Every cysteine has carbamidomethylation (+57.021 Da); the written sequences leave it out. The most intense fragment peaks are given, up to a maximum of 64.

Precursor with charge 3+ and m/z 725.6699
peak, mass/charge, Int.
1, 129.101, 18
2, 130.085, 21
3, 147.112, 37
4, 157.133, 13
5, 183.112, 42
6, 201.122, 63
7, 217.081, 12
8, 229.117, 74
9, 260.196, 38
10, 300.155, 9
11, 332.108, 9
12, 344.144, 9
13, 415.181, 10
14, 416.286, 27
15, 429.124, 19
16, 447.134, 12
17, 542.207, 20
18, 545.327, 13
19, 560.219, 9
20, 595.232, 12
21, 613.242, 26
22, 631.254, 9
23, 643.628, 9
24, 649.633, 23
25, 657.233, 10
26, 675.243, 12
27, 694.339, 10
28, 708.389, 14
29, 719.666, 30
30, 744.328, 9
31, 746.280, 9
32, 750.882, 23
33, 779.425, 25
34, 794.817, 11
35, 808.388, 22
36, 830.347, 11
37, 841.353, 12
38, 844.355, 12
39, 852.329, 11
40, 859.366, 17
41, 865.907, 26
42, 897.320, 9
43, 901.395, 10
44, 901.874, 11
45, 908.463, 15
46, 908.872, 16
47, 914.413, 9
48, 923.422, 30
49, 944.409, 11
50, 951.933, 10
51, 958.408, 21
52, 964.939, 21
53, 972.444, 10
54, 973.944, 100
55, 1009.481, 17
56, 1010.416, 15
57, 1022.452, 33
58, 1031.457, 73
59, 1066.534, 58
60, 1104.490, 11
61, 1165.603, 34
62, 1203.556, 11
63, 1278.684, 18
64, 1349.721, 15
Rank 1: no reliable match
Precursor neutral mass: 2173.988 Da

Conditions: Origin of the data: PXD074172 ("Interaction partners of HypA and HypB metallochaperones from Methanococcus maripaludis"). Taxonomy: Methanococcus maripaludis. Conditions of this sample: material: Strep-Tactin affinity-purified protein complexes. Cleavage enzyme: trypsin. Spectrometer: Orbitrap Fusion Lumos.